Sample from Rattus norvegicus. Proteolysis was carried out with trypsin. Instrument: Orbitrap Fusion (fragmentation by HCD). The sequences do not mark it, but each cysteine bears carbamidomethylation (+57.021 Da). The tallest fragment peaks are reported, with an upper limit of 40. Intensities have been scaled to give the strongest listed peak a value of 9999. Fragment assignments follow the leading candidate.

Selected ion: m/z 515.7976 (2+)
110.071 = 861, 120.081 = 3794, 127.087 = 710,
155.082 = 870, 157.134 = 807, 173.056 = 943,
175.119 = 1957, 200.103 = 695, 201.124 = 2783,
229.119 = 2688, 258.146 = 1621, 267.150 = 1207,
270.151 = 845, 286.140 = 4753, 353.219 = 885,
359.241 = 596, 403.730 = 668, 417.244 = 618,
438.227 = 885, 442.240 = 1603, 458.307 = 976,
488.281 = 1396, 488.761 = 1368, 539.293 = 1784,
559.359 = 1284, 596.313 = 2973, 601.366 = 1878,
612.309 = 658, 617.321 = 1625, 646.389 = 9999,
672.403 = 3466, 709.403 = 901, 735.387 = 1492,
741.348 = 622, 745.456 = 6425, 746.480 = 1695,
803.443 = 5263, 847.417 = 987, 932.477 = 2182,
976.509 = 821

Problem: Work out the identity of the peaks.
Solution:
ion	m/z
y1 +R	175.119
y4 +GLI	458.307
y5 +T	559.359
y6 +S	646.389
y7 +V	745.456
b2 +DG	173.056
b3 +L	286.140
a3	258.146

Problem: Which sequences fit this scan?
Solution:
1) DGLVSTGLIR | 99%

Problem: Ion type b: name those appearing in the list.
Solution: b2 and b3.

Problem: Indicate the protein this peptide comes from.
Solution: Rano class II histocompatibility antigen, D-1 beta chain (RT1-Db1, P18211), residues 167 to 176; the same sequence is also encoded elsewhere (other genes: 5).